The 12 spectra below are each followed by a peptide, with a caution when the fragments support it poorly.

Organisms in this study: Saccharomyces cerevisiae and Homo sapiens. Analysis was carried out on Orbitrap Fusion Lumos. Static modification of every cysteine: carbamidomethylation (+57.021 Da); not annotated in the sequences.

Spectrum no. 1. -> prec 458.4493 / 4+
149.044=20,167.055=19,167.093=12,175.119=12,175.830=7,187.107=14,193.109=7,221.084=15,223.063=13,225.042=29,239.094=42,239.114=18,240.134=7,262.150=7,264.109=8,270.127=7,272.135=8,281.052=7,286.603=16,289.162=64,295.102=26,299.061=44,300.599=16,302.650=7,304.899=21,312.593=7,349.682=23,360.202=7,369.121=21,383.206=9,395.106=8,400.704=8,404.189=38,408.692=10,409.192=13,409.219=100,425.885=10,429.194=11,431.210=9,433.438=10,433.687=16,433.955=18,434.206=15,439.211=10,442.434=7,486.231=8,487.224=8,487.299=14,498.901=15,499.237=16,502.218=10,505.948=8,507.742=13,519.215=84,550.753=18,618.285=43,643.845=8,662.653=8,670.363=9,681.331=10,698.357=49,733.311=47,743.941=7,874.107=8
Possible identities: {"THS(+79.97)GHLEQKDVDDNR": 0.85, "T(+79.97)HSGHLEQKDVDDNR": 0.15}
Too few site-determining ions to place the modification firmly.
Ions assigned for the first candidate:
| m/z | ion |
|---|---|
| 175.119 | y1 |
| 223.063 | b4-H2O 2+ |
| 239.114 | b2 |
| 272.135 | y2-NH3 |
| 289.162 | y2 |
| 300.599 | b5 2+ |
| 404.189 | y3 |
| 431.210 | y7 2+ |
| 433.955 | precursor-H3PO4 4+ |
| 434.206 | precursor-H3PO4 4+ 13C |
| 486.231 | y8-H2O 2+ |
| 502.218 | b5-H3PO4 |
| 519.215 | y4 |
| 550.753 | y9-H2O 2+ |
| 618.285 | y5 |
| 733.311 | y6 |

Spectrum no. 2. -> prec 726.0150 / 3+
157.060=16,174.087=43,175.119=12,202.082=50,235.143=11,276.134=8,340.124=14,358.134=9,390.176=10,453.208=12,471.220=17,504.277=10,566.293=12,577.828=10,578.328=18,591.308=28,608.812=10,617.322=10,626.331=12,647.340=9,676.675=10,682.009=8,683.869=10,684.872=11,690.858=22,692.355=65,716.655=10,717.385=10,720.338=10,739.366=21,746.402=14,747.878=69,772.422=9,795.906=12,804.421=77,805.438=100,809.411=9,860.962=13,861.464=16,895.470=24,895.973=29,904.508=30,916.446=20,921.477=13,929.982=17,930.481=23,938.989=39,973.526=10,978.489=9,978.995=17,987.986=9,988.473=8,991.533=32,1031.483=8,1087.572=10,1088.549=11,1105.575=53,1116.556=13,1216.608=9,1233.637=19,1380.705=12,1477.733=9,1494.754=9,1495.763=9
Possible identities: {"NSSS(+79.97)LLNFQNSVLTSNKDK": 0.80, "NSS(+79.97)SLLNFQNSVLTSNKDK": 0.15}
Too few site-determining ions to place the modification firmly.
Ions assigned for the first candidate:
| m/z | ion |
|---|---|
| 174.087 | a2 |
| 202.082 | b2 |
| 276.134 | FQ internal |
| 358.134 | b4-H3PO4 |
| 390.176 | NFQ internal |
| 471.220 | b5-H3PO4 |
| 504.277 | y4 |
| 591.308 | y5 |
| 608.812 | y11-NH3 2+ |
| 617.322 | y11 2+ |
| 690.858 | y12 2+ |
| 692.355 | y6 |
| 720.338 | precursor-NH3 3+ |
| 739.366 | y13-NH3 2+ |
| 747.878 | y13 2+ |
| 795.906 | y14-NH3 2+ |
| 804.421 | y14 2+ |
| 805.438 | y7 |
| 860.962 | y15 2+ |
| 861.464 | y15 2+ 13C |
| 895.470 | y16-H3PO4 2+ |
| 895.973 | y16-H3PO4 2+ 13C |
| 904.508 | y8 |
| 938.989 | y17-H3PO4 2+ |
| 973.526 | y9-H2O |
| 987.986 | y17 2+ |
| 988.473 | y17 2+ 13C |
| 991.533 | y9 |
| 1031.483 | y18 2+ |
| 1087.572 | y10-H2O |
| 1088.549 | y10-NH3 |
| 1105.575 | y10 |
| 1216.608 | y11-NH3 |
| 1233.637 | y11 |
| 1380.705 | y12 |
| 1477.733 | y13-NH3 |
| 1494.754 | y13 |
| 1495.763 | y13 13C |

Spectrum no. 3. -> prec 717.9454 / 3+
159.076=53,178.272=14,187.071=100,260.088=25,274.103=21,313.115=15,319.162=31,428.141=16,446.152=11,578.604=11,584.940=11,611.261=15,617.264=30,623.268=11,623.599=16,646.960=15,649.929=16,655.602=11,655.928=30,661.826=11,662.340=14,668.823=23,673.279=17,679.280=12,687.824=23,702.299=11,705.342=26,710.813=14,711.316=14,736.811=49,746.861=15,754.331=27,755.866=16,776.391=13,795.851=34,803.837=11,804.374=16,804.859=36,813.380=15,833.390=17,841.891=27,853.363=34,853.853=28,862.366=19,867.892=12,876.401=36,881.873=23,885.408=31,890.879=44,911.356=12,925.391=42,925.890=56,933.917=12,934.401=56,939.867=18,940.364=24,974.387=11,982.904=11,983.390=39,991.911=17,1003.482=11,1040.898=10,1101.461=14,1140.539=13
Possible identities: {"ADSGDTSS(+79.97)IHSS(+79.97)ANNTKGDK": 0.40, "ADSGDTSS(+79.97)IHS(+79.97)SANNTKGDK": 0.40, "ADSGDTS(+79.97)SIHSS(+79.97)ANNTKGDK": 0.05, "ADSGDTS(+79.97)SIHS(+79.97)SANNTKGDK": 0.05}
Too few site-determining ions to place the modification firmly.
Ions assigned for the first candidate:
| m/z | ion |
|---|---|
| 159.076 | a2 |
| 187.071 | b2 |
| 260.088 | DSG internal |
| 274.103 | b3 |
| 313.115 | b4-H2O |
| 319.162 | y3 |
| 428.141 | b5-H2O |
| 446.152 | b5 |
| 655.928 | y18 3+ |
| 710.813 | y13-H3PO4 2+ |
| 711.316 | y13-H3PO4 2+ 13C |
| 754.331 | y14-H3PO4 2+ |
| 776.391 | y7 |
| 804.859 | y15-H3PO4 2+ |
| 862.366 | y16-H3PO4 2+ |
| 890.879 | y17-H3PO4 2+ |
| 911.356 | y16 2+ |
| 934.401 | y18-H3PO4 2+ |
| 939.867 | y17 2+ |
| 940.364 | y17 2+ 13C |
| 974.387 | y18-H2O 2+ |
| 983.390 | y18 2+ |
| 991.911 | y19-H3PO4 2+ |
| 1003.482 | y10-H3PO4 |
| 1040.898 | y19 2+ |
| 1101.461 | y10 |
| 1140.539 | y11-H3PO4 |

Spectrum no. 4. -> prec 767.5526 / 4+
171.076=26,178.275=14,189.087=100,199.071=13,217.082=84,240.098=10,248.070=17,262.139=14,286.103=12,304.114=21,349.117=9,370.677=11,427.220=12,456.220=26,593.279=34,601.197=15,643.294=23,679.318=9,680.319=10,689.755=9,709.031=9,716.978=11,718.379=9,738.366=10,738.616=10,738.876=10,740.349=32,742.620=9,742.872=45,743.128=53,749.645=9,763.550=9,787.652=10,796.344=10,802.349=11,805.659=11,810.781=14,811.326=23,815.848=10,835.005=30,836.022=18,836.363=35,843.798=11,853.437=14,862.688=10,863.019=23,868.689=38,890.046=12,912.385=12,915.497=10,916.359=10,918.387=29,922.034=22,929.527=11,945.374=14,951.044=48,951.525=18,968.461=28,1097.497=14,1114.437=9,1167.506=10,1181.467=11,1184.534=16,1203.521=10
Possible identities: {"SESCTAADERS(+79.97)YSEETSEDIFHGHDK": 0.60, "SESCTAADERSYS(+79.97)EETSEDIFHGHDK": 0.15, "SESCT(+79.97)AADERSYSEETSEDIFHGHDK": 0.15}
Too few site-determining ions to place the modification firmly.
Ions assigned for the first candidate:
| m/z | ion |
|---|---|
| 189.087 | a2 |
| 199.071 | b2-H2O |
| 217.082 | b2 |
| 248.070 | SC internal |
| 262.139 | y2 |
| 286.103 | b3-H2O |
| 304.114 | b3 |
| 349.117 | SCT internal |
| 370.677 | y6 2+ |
| 427.220 | y7 2+ |
| 456.220 | y4 |
| 593.279 | y5 |
| 643.294 | y11 2+ |
| 740.349 | y6 |
| 787.652 | y19 3+ |
| 811.326 | y20 3+ |
| 815.848 | y14 2+ |
| 835.005 | y21 3+ |
| 853.437 | y7 |
| 868.689 | y22 3+ |
| 922.034 | y23 3+ |
| 951.044 | y24 3+ |
| 968.461 | y8 |
| 1097.497 | y9 |
| 1167.506 | y10-NH3 |
| 1184.534 | y10 |

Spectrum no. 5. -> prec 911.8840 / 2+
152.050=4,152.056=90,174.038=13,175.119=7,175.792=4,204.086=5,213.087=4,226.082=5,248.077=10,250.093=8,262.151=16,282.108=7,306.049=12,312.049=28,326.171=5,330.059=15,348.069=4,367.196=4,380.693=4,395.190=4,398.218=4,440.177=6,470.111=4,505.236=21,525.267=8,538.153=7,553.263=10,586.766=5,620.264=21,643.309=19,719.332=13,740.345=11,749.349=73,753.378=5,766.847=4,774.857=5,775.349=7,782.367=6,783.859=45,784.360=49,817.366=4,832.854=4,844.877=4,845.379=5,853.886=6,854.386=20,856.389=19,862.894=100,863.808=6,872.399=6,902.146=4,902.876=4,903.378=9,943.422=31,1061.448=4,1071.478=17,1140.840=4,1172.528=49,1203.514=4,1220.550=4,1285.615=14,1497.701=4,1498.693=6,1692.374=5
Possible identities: {"TGS(+79.97)PDITQSHVDNESR": 0.95}
Ions assigned:
| m/z | ion |
|---|---|
| 175.119 | y1 |
| 213.087 | PD internal |
| 262.151 | y2 |
| 326.171 | PDI internal |
| 440.177 | b5-H3PO4 |
| 505.236 | y4 |
| 538.153 | b5 |
| 553.263 | b6-H3PO4 |
| 586.766 | y10 2+ |
| 620.264 | y5 |
| 643.309 | y11 2+ |
| 719.332 | y6 |
| 740.345 | y13-H2O 2+ |
| 749.349 | y13 2+ |
| 782.367 | b8-H3PO4 |
| 783.859 | y14-H3PO4 2+ |
| 784.360 | y14-H3PO4 2+ 13C |
| 832.854 | y14 2+ |
| 856.389 | y7 |
| 862.894 | precursor-H3PO4 2+ |
| 902.876 | precursor-H2O 2+ |
| 903.378 | precursor-NH3 2+ |
| 943.422 | y8 |
| 1071.478 | y9 |
| 1172.528 | y10 |
| 1203.514 | b11 |
| 1220.550 | b12-H3PO4 |
| 1285.615 | y11 |
| 1497.701 | y13 |
| 1498.693 | y13 13C |

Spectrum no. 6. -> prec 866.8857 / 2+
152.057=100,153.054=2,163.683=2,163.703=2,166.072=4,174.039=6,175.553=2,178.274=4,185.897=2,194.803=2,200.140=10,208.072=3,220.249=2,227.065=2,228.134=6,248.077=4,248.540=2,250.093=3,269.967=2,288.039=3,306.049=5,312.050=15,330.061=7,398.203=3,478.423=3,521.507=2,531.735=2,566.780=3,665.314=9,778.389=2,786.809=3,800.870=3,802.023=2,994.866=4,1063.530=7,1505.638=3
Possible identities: no peptide assigned

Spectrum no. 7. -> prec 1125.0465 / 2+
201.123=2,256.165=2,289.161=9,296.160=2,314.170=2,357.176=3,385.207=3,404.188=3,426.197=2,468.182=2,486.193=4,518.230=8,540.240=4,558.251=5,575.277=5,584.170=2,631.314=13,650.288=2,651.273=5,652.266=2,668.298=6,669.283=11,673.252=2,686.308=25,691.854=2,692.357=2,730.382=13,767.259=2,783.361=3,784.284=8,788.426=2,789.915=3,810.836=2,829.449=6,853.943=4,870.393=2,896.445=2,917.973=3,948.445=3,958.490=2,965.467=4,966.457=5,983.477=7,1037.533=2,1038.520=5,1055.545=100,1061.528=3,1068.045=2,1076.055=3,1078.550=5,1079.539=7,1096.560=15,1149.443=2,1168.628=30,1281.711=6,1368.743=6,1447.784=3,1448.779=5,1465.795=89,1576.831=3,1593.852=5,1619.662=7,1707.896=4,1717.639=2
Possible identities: {"SLSS(+79.97)SNQPSLLPEVVLNDNR": 0.40, "SLS(+79.97)SSNQPSLLPEVVLNDNR": 0.35, "SLSSS(+79.97)NQPSLLPEVVLNDNR": 0.15, "S(+79.97)LSSSNQPSLLPEVVLNDNR": 0.05}
Too few site-determining ions to place the modification firmly.
Ions assigned for the first candidate:
| m/z | ion |
|---|---|
| 201.123 | b2 |
| 289.161 | y2 |
| 357.176 | b4-H3PO4 |
| 404.188 | y3 |
| 518.230 | y4 |
| 558.251 | b6-H3PO4 |
| 631.314 | y5 |
| 686.308 | b7-H3PO4 |
| 730.382 | y6 |
| 767.259 | b7-NH3 |
| 783.361 | b8-H3PO4 |
| 784.284 | b7 |
| 788.426 | y14-H2O 2+ |
| 829.449 | y7 |
| 870.393 | b9-H3PO4 |
| 958.490 | y8 |
| 983.477 | b10-H3PO4 |
| 1037.533 | y9-H2O |
| 1038.520 | y9-NH3 |
| 1055.545 | y9 |
| 1076.055 | precursor-H3PO4 2+ |
| 1096.560 | b11-H3PO4 |
| 1168.628 | y10 |
| 1281.711 | y11 |
| 1368.743 | y12 |
| 1447.784 | y13-H2O |
| 1448.779 | y13-NH3 |
| 1465.795 | y13 |
| 1576.831 | y14-NH3 |
| 1593.852 | y14 |
| 1707.896 | y15 |

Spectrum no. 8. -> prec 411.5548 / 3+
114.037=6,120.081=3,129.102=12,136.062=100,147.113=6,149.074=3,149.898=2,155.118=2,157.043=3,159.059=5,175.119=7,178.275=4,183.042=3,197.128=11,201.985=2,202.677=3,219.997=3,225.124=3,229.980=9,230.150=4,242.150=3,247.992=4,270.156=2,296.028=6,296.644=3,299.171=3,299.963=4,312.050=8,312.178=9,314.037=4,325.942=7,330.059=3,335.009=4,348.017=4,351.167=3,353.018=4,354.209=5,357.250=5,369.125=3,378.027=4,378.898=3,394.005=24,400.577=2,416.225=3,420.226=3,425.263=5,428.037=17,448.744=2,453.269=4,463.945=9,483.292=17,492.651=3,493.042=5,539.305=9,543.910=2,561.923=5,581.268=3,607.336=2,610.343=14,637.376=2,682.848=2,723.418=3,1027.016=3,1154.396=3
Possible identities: unknown

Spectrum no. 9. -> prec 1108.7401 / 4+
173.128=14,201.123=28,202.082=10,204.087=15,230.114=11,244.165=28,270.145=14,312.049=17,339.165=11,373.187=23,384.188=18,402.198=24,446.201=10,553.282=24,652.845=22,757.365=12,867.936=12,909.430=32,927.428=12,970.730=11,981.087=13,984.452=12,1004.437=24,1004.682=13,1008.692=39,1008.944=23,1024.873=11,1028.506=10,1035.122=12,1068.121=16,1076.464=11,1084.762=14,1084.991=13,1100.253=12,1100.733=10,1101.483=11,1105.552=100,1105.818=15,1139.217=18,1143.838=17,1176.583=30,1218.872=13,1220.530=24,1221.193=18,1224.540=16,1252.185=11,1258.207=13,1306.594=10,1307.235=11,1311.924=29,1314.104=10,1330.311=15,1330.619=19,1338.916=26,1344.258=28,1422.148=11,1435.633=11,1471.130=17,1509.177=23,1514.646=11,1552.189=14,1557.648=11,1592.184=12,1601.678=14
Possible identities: no reliable match

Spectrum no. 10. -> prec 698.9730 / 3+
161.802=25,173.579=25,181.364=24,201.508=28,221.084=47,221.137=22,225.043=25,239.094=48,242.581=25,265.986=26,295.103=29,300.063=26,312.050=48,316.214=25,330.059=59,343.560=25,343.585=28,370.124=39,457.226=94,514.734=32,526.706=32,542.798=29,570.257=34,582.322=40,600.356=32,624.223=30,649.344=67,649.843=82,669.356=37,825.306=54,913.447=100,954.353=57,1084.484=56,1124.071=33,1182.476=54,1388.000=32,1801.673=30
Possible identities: not identified

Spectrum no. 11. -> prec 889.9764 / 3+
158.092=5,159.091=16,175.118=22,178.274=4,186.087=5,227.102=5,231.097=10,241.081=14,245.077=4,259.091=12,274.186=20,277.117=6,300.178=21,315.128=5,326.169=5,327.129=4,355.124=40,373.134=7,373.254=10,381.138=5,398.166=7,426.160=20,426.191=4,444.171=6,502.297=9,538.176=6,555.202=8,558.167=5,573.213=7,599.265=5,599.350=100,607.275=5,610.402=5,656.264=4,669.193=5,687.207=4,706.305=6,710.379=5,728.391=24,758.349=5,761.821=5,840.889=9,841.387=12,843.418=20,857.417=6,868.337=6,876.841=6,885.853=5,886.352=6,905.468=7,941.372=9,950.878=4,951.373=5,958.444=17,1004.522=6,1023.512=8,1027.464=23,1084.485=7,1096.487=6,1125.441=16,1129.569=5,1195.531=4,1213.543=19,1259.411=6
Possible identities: {"EENAEEDDES(+79.97)EWS(+79.97)DDEPEVVR": 0.99}
Ions assigned:
| m/z | ion |
|---|---|
| 158.092 | y1-NH3 |
| 159.091 | Imm-W |
| 175.118 | y1 |
| 186.087 | NA internal |
| 227.102 | EP internal |
| 231.097 | a2 |
| 241.081 | b2-H2O |
| 245.077 | ED internal |
| 259.091 | b2 |
| 274.186 | y2 |
| 300.178 | y5 2+ |
| 315.128 | ENA internal |
| 326.169 | PEV internal |
| 355.124 | b3-H2O |
| 373.134 | b3 |
| 373.254 | y3 |
| 426.160 | b4-H2O |
| 444.171 | b4 |
| 502.297 | y4 |
| 555.202 | b5-H2O |
| 573.213 | b5 |
| 599.350 | y5 |
| 607.275 | y10-H3PO4 2+ |
| 656.264 | y10 2+ |
| 710.379 | y6-H2O |
| 728.391 | y6 |
| 843.418 | y7 |
| 958.444 | y8 |
| 1027.464 | y9-H3PO4 |
| 1125.441 | y9 |
| 1213.543 | y10-H3PO4 |
| 1259.411 | b11-H3PO4 |

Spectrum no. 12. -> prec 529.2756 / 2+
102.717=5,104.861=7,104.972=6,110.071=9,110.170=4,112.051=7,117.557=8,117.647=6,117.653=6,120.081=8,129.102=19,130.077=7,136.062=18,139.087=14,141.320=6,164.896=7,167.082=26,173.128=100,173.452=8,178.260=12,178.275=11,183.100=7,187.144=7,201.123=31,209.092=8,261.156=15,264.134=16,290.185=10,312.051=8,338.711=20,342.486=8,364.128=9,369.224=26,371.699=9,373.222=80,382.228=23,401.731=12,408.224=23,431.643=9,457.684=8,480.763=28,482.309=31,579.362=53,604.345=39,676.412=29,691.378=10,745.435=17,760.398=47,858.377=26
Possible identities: {"ITS(+79.97)PPLPPR": 0.95}
Ions assigned:
| m/z | ion |
|---|---|
| 187.144 | a2 |
| 290.185 | y5 2+ |
| 338.711 | y6 2+ |
| 364.128 | b3-H2O |
| 369.224 | y3 |
| 373.222 | y7-H3PO4 2+ |
| 482.309 | y4 |
| 579.362 | y5 |
| 676.412 | y6 |
| 745.435 | y7-H3PO4 |